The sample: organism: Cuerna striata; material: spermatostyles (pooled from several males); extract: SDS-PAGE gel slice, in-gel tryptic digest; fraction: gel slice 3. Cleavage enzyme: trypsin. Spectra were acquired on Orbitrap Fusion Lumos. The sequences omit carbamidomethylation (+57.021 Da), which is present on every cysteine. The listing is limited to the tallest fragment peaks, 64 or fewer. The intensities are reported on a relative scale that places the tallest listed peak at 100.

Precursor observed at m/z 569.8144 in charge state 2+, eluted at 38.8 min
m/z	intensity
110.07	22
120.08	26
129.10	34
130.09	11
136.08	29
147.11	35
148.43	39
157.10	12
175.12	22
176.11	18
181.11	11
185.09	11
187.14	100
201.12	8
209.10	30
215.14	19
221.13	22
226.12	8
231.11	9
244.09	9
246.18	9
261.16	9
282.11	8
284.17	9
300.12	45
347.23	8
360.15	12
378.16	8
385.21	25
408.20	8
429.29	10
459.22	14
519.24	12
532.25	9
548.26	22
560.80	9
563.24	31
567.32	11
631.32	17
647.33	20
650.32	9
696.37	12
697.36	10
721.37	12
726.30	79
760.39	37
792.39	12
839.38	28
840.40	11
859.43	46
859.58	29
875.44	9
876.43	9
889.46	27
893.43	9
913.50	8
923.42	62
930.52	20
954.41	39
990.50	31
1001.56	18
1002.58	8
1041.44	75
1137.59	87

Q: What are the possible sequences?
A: {"HAQAIEAATVK": "confident, 99%"}

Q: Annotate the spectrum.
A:
* 147.11 = y1
* 246.18 = y2
* 347.23 = y3
* 930.52 = y9
* 1001.56 = y10
* 209.10 = b2
* 408.20 = b4
* 650.32 = b6
* 721.37 = b7
* 792.39 = b8
* 893.43 = b9
* 129.10 = y1-H2O
* 130.09 = y1-NH3
* 913.50 = y9-NH3
* 875.44 = b9-H2O
* 181.11 = a2
* 560.80 = parent-H2O++

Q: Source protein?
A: Dihydrolipoyllysine-residue succinyltransferase component of 2-oxoglutarate dehydrogenase complex, mitochondrial (g.42201, A0A1B6GT63, Cuerna arida), residues 227 to 237.

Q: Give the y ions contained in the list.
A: y1, y2, y3, y9 and y10.

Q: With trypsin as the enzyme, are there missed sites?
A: Missed cleavages: none.

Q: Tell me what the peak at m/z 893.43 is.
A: That peak, m/z 893.43, is b9: the first 9 residues (HAQAIEAAT), charge 1+.